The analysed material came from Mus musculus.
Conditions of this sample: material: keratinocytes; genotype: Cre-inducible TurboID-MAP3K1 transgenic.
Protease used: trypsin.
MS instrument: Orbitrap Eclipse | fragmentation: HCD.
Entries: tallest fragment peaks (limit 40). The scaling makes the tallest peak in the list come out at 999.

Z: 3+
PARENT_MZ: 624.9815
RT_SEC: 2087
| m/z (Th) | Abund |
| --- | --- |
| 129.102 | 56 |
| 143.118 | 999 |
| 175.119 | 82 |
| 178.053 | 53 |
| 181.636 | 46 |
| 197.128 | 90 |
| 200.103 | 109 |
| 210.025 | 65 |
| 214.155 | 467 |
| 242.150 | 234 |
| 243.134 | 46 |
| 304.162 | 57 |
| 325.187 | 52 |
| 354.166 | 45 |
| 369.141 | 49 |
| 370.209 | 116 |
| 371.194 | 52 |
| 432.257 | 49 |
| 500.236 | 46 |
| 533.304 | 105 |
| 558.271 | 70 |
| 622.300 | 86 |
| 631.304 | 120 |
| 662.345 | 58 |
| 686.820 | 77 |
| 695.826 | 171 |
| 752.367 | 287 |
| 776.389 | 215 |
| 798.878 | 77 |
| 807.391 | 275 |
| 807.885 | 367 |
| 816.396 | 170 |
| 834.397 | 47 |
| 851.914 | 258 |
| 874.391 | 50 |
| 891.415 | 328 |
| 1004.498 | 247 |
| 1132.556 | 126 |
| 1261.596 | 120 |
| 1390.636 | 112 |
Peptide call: (cam)-IAQLEEQLDNETKER, 80%
Neutral mass: 1871.923 Da
Matched peaks:
| m/z | ion |
|---|---|
| 143.118 | a(1) |
| 214.155 | a(2) |
| 807.885 | y(13)-NH3++ |
| 891.415 | y(7) |
| 752.367 | y(12)++ |
| 807.391 | y(13)-H2O++ |
| 851.914 | y(14)++ |
| 1004.498 | y(8) |
| 242.150 | b(2) |
| 776.389 | y(6) |
| 695.826 | y(11)++ |
| 816.396 | y(13)++ |
| 1132.556 | y(9) |
| 631.304 | y(10)++ |
| 1261.596 | y(10) |
| 370.209 | b(3) |
| 1390.636 | y(11) |
| 200.103 | AQ internal |
| 533.304 | y(4) |
| 622.300 | y(10)-H2O++ |
| 175.119 | y(1) |
| 686.820 | y(11)-H2O++ |
| 558.271 | y(9)-NH3++ |
| 662.345 | y(5) |
| 304.162 | y(2) |
| 371.194 | QLE internal |
| 874.391 | y(7)-NH3 |
| 432.257 | y(3) |
| 500.236 | QLEE internal |
| 243.134 | LE internal |